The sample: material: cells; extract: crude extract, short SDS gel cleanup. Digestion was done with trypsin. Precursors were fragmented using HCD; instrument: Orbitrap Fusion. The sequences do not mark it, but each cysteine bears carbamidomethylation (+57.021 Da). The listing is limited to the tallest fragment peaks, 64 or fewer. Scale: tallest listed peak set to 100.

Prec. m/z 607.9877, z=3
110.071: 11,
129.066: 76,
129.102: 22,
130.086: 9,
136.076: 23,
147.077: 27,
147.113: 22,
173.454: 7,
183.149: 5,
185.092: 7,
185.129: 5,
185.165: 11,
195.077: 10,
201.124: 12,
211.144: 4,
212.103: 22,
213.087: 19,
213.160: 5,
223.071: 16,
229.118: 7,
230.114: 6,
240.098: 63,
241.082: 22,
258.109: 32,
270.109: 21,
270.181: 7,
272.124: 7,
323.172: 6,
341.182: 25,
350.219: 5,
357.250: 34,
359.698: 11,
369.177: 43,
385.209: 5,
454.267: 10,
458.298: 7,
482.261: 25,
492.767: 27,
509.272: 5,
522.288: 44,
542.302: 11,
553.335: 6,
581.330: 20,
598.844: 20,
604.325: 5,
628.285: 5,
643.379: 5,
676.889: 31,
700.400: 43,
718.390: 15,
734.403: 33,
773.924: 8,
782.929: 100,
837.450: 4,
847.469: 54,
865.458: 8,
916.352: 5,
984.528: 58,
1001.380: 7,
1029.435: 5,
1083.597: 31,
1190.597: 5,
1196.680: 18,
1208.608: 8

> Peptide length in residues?
Length: 17 residues.

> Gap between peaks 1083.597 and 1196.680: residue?
The separation is 113.083, consistent with leucine or isoleucine (L/I) at residue mass 113.084.

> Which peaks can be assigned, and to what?
m/z 110.071: imm. H
m/z 129.102: y1-H2O
m/z 130.086: y1-NH3
m/z 147.113: y1
m/z 183.149: internal-PL-CO
m/z 185.092: internal-PD-CO
m/z 185.165: internal-VI-CO
m/z 211.144: internal-PL
m/z 213.087: internal-PD
m/z 213.160: internal-VI
m/z 230.114: a2
m/z 240.098: b2-H2O
m/z 241.082: b2-NH3
m/z 258.109: b2
m/z 270.109: internal-PDG
m/z 270.181: internal-GVI
m/z 272.124: internal-DGV
m/z 350.219: internal-IVH
m/z 357.250: y3
m/z 369.177: internal-PDGV
m/z 385.209: internal-DGVI
m/z 458.298: y4
m/z 482.261: internal-PDGVI
m/z 492.767: y9++
m/z 522.288: y15+++
m/z 542.302: y10++
m/z 581.330: internal-PDGVIV
m/z 598.844: y11++
m/z 643.379: y6
m/z 676.889: y13++
m/z 700.400: y7
m/z 734.403: y14++
m/z 773.924: y15-H2O++
m/z 782.929: y15++
m/z 847.469: y8
m/z 984.528: y9
m/z 1083.597: y10
m/z 1196.680: y11

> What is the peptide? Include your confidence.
{"EQPDGVIVHFGGQTPLK": "99%"}